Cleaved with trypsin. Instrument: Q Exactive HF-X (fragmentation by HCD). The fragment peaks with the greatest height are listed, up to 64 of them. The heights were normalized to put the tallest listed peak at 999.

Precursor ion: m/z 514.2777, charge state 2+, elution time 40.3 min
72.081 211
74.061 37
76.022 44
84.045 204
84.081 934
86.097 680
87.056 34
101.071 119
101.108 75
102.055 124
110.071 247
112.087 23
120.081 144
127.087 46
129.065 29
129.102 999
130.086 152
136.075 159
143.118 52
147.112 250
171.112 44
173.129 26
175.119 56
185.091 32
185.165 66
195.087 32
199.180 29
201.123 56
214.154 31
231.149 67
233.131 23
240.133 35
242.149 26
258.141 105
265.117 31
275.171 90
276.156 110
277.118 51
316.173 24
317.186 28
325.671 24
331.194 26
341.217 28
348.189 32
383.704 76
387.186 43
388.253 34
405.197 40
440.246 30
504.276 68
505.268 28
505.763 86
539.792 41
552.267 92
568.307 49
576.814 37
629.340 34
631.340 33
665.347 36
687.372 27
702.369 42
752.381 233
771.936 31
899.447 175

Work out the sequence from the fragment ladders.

The uncharged mass of the precursor at m/z 514.2777 (2+) is 1026.541 Da.

y-ion ladder, read starting at the C-terminus, from H2O plus a proton (19.018):
y1 147.112: +128.094 = K
y2 276.156: +129.044 = E
y3 405.197: +129.041 = E
y4 552.267: +147.070 = F
y5 665.347: +113.080 = L/I
y6 752.381: +87.034 = S
y7 899.447: +147.066 = F
MH+ minus the last y ion: 128.10 = K

The match is KFSIFEEK (calculated mass 1026.539 Da). Caveat: nothing in these steps tells L from I.

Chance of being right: 99%
Peaks accounted for: {"y1": 147.112, "y2": 276.156, "y3": 405.197, "y4": 552.267, "y5": 665.347, "y6": 752.381, "y7": 899.447, "y1-H2O": 129.102, "y1-NH3": 130.086, "y2-H2O": 258.141, "y3-H2O": 387.186, "a1": 101.108, "precursor-H2O 2+": 505.268, "precursor-NH3 2+": 505.763, "int(FSI)": 348.189, "imm E-H2O": 84.045, "imm K-NH3": 84.081, "imm L/I": 86.097, "imm E": 102.055, "imm F": 120.081}